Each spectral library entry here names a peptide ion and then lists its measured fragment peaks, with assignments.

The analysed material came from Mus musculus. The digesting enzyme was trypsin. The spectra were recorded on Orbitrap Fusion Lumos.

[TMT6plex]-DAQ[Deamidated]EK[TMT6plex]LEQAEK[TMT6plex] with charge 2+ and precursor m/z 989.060
110.07:81
155.05:32
156.12:33
157.13:52
158.14:55
159.13:45
173.15:59
175.12:104
176.16:78
176.29:33
188.16:73
199.11:41
213.09:32
219.09:34
230.17:999 intact tag
241.08:44
248.18:188
273.21:51
313.24:49
314.70:36
317.20:47 a1
345.20:116 b1
376.28:383 y1
378.28:38
388.24:50 a2
416.23:69 b2
505.32:119 y2
545.28:131 b3
567.31:37
573.31:49
576.36:164 y3
637.35:62 b7++
643.36:51
652.40:96 y7++
674.32:66 b4
701.39:119 b8++
704.41:159 y4
716.92:87 y8++
801.43:52 b10++
816.96:380 y10++
833.45:90 y5
861.84:49
905.44:57
905.68:120
909.94:210
910.00:87
910.19:404
934.68:53
946.54:121 y6
950.45:60
956.13:156
956.19:54
956.46:51
980.05:136 parent-H2O++
1003.58:53 a5
1031.58:160 b5
1116.58:53
1144.66:86 b6
1273.71:131 b7
1283.63:47
1359.97:46
1401.76:85 b8
1472.79:68 b9
1601.85:49 b10
How sure: 0.99

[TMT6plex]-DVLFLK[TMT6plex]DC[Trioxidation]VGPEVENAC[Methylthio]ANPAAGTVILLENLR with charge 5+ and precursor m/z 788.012
102.05:33 immonium E
120.08:48 immonium F
141.10:41 int. PA-CO
155.08:33 int. GP
158.09:41 y1-NH3
169.10:67 int. PA
175.12:96 y1
178.32:70
186.09:43 int. NA
199.18:50 int. IL-CO
212.10:57 int. NP
226.08:51 int. EN-H2O
227.10:90 int. PE
227.18:40 int. IL
229.12:39 int. EV
230.17:85 intact tag
240.13:82 int. PAA
244.09:41 int. EN
283.14:30 int. ANP
284.12:80 int. GPE
288.20:31 y2
326.17:45 int. PEV
335.08:43 int. NAC[Methylthio]
345.20:84 b1
376.28:48
380.19:73
385.22:32 y3-NH3
402.25:118 y3
416.27:31 a2
444.27:158 b2
455.21:34 int. PEVE
479.26:42
531.29:266 y4
557.35:244 b3
587.88:279 b6++
644.37:440 y5
645.40:402 b7++
666.42:50
666.92:999
674.90:33 y13-H2O++
679.91:393
697.32:79
704.42:201 b4
711.89:39 b8-H2O++
715.44:107
720.44:30
720.89:171 b8++
728.94:50
729.44:755
756.43:47
757.46:411 y6
770.43:65 b9++
798.94:93 b10++
817.50:115 b5
870.54:438 y7
969.61:120 y8
1070.66:43 y9
1127.68:143 y10
1180.70:30 y11-H2O
1198.72:106 y11
1366.80:75 y13
1367.81:76 y13 isotope
1457.88:31
1540.85:31
How sure: 0.90

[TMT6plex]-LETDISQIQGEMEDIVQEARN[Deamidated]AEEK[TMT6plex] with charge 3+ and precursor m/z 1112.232
120.08:72
138.05:37
173.15:59
175.12:45
176.16:35
178.32:999
183.11:35
185.09:45
186.15:39
188.16:54
213.09:57
227.07:63 int. ED-H2O
227.10:57
230.17:670 intact tag
241.08:103 int. EE-H2O
245.08:41 int. ED
248.18:58
258.11:44 int. QE
259.09:63 int. EE
288.20:43
310.10:35
315.26:87 a1
328.11:41
343.25:148 b1
356.11:78
376.28:297 y1
441.16:49
472.30:159 b2
485.15:48
505.32:120 y2
524.28:53 y7++
568.19:39
573.34:43 b3
634.36:40 y3
650.39:38
688.37:479 b4
705.40:464 y4
741.42:43
758.91:161 y11++
773.46:38 a5
801.46:159 b5
812.43:36
820.42:91 y5
871.48:39
888.49:107 b6
895.98:38
998.53:77 b7-H2O
1016.54:92 b7
1027.07:76
1095.02:47 y17-NH3++
1103.53:50 y17++
1106.56:78 parent-NH3+++
1129.63:95 b8
1140.62:52
1155.21:44
1160.57:50
1255.20:36
1267.63:57
1268.12:56
1316.14:185
1324.66:49
1448.58:37
1589.77:65
1777.92:40
How sure: 0.98